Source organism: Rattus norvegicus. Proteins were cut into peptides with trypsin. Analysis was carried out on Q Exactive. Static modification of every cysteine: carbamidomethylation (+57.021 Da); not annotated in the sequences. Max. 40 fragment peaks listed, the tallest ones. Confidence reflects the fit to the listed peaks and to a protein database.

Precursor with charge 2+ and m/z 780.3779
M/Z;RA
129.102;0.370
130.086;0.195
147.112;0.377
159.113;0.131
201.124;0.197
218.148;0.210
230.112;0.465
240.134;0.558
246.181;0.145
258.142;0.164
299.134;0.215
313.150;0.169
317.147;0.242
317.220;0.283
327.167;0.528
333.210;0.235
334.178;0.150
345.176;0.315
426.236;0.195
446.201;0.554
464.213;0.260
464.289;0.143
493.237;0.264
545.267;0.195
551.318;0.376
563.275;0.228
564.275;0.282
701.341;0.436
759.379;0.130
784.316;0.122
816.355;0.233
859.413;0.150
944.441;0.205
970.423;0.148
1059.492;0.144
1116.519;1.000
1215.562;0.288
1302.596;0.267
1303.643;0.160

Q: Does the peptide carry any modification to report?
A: None to report.

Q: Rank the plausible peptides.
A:
#1 GSLSVGDKDHACSVK (0.99)

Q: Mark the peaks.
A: y1-H2O (129.102), y1-NH3 (130.086), y1 (147.112), internal-SL (201.124), b3-H2O (240.134), y2 (246.181), b3 (258.142), b4-H2O (327.167), y3 (333.210), b4 (345.176), b5-H2O (426.236), y8-NH3 2+ (464.213), y4 (493.237), y5 (564.275), y6 (701.341), y7 (816.355), b9 (859.413), y8 (944.441), y9 (1059.492), y10 (1116.519), y11 (1215.562), y12 (1302.596)

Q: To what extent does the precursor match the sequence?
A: Against the calculated m/z of 780.3778, the error is +0.2 ppm.